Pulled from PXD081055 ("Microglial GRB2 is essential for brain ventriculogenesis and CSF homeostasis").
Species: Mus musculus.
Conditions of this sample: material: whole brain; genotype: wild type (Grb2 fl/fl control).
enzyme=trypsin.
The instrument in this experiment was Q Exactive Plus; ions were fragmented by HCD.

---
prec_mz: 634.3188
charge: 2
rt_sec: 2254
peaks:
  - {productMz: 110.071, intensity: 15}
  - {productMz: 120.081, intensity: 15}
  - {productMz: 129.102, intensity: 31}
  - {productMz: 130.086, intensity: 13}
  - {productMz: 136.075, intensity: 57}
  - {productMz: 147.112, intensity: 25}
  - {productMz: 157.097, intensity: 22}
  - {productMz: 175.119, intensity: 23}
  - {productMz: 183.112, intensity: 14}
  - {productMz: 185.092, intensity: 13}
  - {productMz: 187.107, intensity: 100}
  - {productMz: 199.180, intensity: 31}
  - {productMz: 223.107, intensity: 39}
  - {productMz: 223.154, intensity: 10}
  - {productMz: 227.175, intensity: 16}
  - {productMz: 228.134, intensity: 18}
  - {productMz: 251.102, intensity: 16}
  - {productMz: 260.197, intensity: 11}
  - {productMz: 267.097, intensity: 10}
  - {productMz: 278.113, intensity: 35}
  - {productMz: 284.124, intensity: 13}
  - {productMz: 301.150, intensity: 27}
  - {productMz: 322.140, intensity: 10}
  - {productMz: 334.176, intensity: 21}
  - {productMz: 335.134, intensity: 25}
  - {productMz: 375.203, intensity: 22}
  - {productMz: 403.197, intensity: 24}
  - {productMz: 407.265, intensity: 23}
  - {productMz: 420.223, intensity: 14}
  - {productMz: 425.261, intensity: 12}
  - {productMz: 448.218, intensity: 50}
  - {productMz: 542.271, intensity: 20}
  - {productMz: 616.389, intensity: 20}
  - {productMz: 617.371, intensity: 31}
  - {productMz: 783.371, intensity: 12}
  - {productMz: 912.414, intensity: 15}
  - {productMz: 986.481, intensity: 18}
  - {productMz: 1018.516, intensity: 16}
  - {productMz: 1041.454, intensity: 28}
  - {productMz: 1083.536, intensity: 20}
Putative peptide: LLEEENDHLR
How sure: secure, 99%
Elemental formula: C53H86N16O20; Share of listed intensity explained: 16%; Backbone bonds with an ion: 5 of 9; Source protein: Huntingtin-associated protein 1 (Hap1, O35668); Organism: Mus musculus; Observed mass: 1266.623 Da; Order not fixed by the main ion series: E5-D7, H8-L9
Peak assignments:
Imm-H	110.071
y1	175.119
a2	199.180
b2	227.175
y3	425.261
y6	783.371
y7	912.414
y8	1041.454